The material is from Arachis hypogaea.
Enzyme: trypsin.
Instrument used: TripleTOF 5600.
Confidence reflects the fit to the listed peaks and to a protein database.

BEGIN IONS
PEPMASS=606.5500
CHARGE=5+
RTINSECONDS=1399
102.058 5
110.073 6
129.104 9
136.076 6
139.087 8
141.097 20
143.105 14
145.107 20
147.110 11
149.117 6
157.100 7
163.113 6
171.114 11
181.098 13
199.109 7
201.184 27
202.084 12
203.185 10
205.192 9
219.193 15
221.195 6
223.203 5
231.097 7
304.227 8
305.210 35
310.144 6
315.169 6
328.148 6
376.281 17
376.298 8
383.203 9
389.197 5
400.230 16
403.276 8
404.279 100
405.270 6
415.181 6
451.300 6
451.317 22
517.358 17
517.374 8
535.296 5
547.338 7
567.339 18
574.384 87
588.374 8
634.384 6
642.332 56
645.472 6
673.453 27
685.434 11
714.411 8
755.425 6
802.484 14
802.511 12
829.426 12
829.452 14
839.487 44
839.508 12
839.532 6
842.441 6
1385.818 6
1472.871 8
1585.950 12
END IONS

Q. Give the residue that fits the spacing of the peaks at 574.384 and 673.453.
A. The separation is 99.069, consistent with valine (V) at residue mass 99.068.

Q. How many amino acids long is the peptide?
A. It contains 21 residues.

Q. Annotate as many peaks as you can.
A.
451.317 → y1 +K[iTRAQ8plex]
588.374 → y2 +H
685.434 → y3 +P
839.508 → y5 +PG
1472.871 → y9
1585.950 → y10 +L
404.279 → b1 +[iTRAQ8plex]-V
517.358 → b2 +I
574.384 → b3 +G
673.453 → b4 +V
376.281 → a1
328.148 → internal EPT
415.181 → internal PTES
634.384 → internal SGGK[iTRAQ8plex]
110.073 → imm H
305.210 → cleaved tag

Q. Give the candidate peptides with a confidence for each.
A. [iTRAQ8plex]-VIGVEPTESNILSGGK[iTRAQ8plex]PGPHK[iTRAQ8plex]
Conf.: 99%
Other contenders: -
Further peaks fit a co-eluting peptide: [iTRAQ8plex]-VYFDM[Oxidation]SIGGQPAGR, charge 3, m/z 606.64; its peaks: y4 400.230, b2 567.339, y7 642.332, b3 714.411, y9 842.441